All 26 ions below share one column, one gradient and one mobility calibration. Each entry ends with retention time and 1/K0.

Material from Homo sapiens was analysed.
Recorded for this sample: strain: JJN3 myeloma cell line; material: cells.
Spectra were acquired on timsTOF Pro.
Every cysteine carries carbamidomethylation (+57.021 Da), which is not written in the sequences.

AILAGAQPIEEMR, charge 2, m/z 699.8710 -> 1/K0 0.982, RT 72.1 min
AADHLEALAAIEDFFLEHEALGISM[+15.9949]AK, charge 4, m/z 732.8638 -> 1/K0 0.967, RT 112.7 min
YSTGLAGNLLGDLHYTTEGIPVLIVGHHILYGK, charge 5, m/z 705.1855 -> 1/K0 0.943, RT 110.0 min
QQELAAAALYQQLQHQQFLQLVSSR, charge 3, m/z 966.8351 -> 1/K0 1.136, RT 105.5 min
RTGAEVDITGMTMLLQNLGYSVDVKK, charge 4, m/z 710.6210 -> 1/K0 0.962, RT 106.9 min
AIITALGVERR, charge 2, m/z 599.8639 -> 1/K0 0.936, RT 54.6 min
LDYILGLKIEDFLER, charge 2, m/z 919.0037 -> 1/K0 1.198, RT 108.5 min
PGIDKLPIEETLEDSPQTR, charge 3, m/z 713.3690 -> 1/K0 0.884, RT 81.9 min
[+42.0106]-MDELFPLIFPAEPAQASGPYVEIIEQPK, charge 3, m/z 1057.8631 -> 1/K0 1.252, RT 119.1 min
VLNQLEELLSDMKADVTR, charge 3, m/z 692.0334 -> 1/K0 0.936, RT 108.2 min
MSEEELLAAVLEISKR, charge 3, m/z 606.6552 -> 1/K0 0.892, RT 107.9 min
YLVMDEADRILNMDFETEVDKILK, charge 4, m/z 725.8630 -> 1/K0 0.965, RT 112.5 min
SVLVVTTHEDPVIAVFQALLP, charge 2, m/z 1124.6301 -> 1/K0 1.263, RT 118.9 min
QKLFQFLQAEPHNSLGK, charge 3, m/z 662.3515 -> 1/K0 0.885, RT 73.8 min
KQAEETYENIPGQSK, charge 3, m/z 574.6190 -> 1/K0 0.772, RT 39.6 min
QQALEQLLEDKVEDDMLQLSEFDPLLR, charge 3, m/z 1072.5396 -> 1/K0 1.110, RT 118.7 min
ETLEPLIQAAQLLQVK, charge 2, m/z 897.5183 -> 1/K0 1.129, RT 109.7 min
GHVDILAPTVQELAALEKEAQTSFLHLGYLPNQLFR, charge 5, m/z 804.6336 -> 1/K0 1.026, RT 117.9 min
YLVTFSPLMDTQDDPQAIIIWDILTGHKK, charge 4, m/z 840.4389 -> 1/K0 1.016, RT 114.3 min
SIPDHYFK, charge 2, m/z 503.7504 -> 1/K0 0.833, RT 50.3 min
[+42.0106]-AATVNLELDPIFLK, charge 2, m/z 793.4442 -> 1/K0 1.060, RT 111.8 min
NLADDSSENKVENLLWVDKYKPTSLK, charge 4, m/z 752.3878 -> 1/K0 0.972, RT 87.5 min
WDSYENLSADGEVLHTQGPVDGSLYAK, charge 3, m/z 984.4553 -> 1/K0 1.001, RT 89.5 min
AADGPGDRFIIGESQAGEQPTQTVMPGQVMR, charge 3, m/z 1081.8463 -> 1/K0 1.039, RT 86.1 min
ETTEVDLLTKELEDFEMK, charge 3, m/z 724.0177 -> 1/K0 0.874, RT 108.0 min
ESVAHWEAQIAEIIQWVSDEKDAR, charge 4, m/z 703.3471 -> 1/K0 0.954, RT 113.0 min